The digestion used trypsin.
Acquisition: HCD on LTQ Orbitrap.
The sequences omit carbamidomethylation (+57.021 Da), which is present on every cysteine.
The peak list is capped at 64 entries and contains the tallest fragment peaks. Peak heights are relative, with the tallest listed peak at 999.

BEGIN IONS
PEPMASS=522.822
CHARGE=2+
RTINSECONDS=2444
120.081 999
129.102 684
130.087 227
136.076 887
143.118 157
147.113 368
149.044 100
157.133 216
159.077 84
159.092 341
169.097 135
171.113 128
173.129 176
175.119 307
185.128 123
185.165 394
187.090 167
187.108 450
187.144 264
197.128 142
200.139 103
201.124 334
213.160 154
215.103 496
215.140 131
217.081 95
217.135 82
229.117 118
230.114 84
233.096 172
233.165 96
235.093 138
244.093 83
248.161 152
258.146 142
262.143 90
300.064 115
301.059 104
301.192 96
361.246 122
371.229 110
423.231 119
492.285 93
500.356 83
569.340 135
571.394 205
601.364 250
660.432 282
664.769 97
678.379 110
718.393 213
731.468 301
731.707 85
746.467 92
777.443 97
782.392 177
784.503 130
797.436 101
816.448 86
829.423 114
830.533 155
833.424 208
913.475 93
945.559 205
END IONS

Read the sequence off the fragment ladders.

The precursor appears at m/z 522.822 with charge 2+; its neutral mass is 1043.629 Da.

Reading from the C-terminal end, the y series starts at water plus a proton (19.018):
y1 147.113: +128.095 = K
y2 248.161: +101.048 = T
y3 361.246: +113.085 = L/I
y 660.432: +299.186 = an unassigned stretch
y 731.468: +71.036 = A
y 830.533: +99.065 = V
y 945.559: +115.026 = D
Delta mass, final y ion to intact peptide (MH+): 99.08 = V

What the steps support is VDVA{299.186}LTK; they leave the rest open. L = Leu or Ile.

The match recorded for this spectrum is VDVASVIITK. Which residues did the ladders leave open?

299.186 Da is SVI, whose residues add up to 299.185.
Total: 1043.623 Da calculated, 1043.629 Da from the precursor.

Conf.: 99%
Identified fragments: 129.102 (y_1-H2O), 130.087 (y_1-NH3), 147.113 (y_1), 187.108 (a_2), 215.103 (b_2), 248.161 (y_2), 258.146 (internal-VAS), 361.246 (y_3), 371.229 (internal-ASVI), 660.432 (y_6), 731.468 (y_7), 830.533 (y_8), 945.559 (y_9)